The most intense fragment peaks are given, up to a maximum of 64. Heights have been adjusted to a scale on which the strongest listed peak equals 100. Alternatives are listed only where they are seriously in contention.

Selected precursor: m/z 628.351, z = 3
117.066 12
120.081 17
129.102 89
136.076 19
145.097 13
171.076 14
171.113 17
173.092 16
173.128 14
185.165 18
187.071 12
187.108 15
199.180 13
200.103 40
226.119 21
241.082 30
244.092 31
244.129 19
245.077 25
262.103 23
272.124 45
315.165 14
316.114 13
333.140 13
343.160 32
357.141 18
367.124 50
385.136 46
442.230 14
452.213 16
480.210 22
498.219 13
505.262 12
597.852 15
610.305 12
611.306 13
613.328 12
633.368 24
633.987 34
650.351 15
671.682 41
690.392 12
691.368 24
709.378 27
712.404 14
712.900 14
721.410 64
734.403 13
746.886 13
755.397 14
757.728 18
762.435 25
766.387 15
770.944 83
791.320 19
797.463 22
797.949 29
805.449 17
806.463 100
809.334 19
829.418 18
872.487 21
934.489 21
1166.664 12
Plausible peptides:
  GDVAVVRINSPNSKVNTL, low, 60%
Neutral mass: 1882.031 Da
Annotation: [(244.129, "a3"), (272.124, "b3"), (315.165, "a4"), (343.160, "b4"), (442.230, "b5"), (712.404, "y13-H2O²⁺"), (712.900, "y13-NH3²⁺"), (721.410, "y13²⁺"), (762.435, "y14-NH3²⁺"), (770.944, "y14²⁺"), (797.463, "y15-H2O²⁺"), (797.949, "y15-NH3²⁺"), (806.463, "y15²⁺"), (872.487, "y8")]

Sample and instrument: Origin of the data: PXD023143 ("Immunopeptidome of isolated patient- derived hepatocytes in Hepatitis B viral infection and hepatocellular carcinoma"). Source species: Homo sapiens. HLA-I immunoprecipitation from isolated hepatocytes; peptides eluted with 0.15% TFA, 10 kDa filtered, C18/HLB desalted; nanoLC (50 cm C18, 2 h gradient) on Orbitrap Fusion Lumos, positive mode, DDA with HCD fragmentation. Conditions of this sample: extract: HLA-I bound peptides (immunoprecipitation). Proteolytic digestion was not part of the sample preparation. Mass spectrometer: Orbitrap Fusion Lumos. Fragmentation method: HCD.